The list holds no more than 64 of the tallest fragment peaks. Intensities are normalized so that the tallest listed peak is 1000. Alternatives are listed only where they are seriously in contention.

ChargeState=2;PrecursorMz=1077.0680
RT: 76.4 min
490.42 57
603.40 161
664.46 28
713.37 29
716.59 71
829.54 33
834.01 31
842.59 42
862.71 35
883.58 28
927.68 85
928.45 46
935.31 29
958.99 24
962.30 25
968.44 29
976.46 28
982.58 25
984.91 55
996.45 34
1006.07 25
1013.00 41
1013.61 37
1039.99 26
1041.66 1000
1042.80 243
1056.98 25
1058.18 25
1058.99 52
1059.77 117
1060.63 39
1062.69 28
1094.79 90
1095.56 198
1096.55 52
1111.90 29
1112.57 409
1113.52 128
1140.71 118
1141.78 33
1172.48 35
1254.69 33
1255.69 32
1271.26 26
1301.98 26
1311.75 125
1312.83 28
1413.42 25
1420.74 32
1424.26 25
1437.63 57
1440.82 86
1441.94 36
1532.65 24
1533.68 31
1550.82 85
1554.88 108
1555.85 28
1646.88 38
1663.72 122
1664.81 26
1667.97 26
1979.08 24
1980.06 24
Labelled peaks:
y4 490.42
y5 603.40
y6 716.59
y7 829.54
y9 1041.66
y10 1140.71
y11 1254.69
y12 1311.75
y13 1440.82
y14 1554.88
y15 1667.97
y16^2 927.68
b6 713.37
b7 842.59
b9 1013.61
b10 1112.57
b13 1437.63
b14 1550.82
b15 1663.72
b18 1979.08
b9-NH3 996.45
b10-NH3 1095.56
b13-NH3 1420.74
b15-NH3 1646.88
y9 13C 1042.80
b10-NH3 13C 1096.55
b10 13C 1113.52
y10 13C 1141.78
y11 13C 1255.69
y12 13C 1312.83
y13 13C 1441.94
y14 13C 1555.85
b15 13C 1664.81
b18 13C 1980.06
Peptide call: AIDWLNEGNVPDLIISDIR (secure)
Bond coverage: 13 of 18 | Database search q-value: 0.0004 | From protein: Response regulator (phoB_1, A0A0P0FEC3) | Residues whose order the peaks leave open: A1-D3, P11-D12, S16-I18

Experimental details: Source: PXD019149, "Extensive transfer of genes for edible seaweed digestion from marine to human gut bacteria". Taxonomy: Bacteroides thetaiotaomicron. The sample: strain: 3731. Digested with trypsin. Acquired on LTQ Orbitrap Classic with CID. Fragment tolerance: 0.5 m/z.